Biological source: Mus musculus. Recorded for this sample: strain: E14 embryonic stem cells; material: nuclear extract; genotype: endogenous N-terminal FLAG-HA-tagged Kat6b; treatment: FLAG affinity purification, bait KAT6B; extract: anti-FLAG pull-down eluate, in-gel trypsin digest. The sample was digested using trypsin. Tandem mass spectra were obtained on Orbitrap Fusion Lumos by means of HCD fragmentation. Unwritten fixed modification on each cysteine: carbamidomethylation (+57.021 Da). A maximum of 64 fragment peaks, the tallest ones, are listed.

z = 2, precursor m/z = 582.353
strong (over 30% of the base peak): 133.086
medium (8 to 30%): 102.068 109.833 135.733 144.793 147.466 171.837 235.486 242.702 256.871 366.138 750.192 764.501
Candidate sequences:
* NERILHLLR (60%)
Precursor neutral mass: 1162.691 Da
Annotated peaks: 764.501 y6